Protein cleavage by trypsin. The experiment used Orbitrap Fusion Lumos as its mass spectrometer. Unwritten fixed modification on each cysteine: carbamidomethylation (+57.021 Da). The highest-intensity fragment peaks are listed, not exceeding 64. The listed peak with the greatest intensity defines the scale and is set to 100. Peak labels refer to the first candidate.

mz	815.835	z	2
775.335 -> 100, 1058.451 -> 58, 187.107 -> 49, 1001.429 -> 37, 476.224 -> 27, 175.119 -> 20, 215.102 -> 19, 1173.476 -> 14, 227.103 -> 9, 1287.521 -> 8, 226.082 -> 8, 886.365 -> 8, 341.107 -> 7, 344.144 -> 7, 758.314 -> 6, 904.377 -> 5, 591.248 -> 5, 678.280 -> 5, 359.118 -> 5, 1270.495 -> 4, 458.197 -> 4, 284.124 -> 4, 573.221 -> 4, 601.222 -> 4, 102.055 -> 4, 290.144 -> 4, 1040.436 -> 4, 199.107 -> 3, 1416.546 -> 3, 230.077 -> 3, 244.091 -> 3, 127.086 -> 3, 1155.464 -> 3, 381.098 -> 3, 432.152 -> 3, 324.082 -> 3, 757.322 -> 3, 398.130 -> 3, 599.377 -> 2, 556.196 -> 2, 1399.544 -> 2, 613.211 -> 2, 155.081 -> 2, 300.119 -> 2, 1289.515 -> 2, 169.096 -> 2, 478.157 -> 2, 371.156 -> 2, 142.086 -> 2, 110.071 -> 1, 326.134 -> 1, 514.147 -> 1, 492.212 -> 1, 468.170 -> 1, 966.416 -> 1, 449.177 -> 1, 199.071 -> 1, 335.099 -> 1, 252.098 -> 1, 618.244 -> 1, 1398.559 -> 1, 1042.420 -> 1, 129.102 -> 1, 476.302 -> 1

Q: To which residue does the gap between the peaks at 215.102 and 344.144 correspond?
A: Gap: 129.042 | Match: glutamate (E) | Residue mass: 129.043

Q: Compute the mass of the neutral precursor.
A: Applying (m/z − 1.00728) × 2 yields 1629.655 Da.

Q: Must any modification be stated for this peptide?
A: No modification to report.

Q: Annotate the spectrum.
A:
ion	m/z
Imm-E	102.055
GP-CO internal	127.086
GP internal	155.081
y1	175.119
a2	187.107
PE-CO internal	199.107
b2	215.102
EN-H2O internal	226.082
PE internal	227.103
ND internal	230.077
EN internal	244.091
GPE internal	284.124
y2	290.144
PSD internal	300.119
b3-H2O	326.134
END-H2O internal	341.107
b3	344.144
END internal	359.118
y3	476.224
y8-H2O 2+	492.212
y4	591.248
PSDWD internal	601.222
b6-NH3	613.211
y5	678.280
y6-H2O	757.322
y13 2+	758.314
y6	775.335
y7-H2O	886.365
y7	904.377
y8	1001.429
y9	1058.451
y10	1173.476
y11-NH3	1270.495
y11	1287.521
y12-H2O	1398.559
y12-NH3	1399.544

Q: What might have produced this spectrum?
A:
1. DVENDGPEPSDWDR (0.99)

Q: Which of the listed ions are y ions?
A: y1, y2, y3, y4, y5, y6, y7, y8, y9, y10, y11 and y13.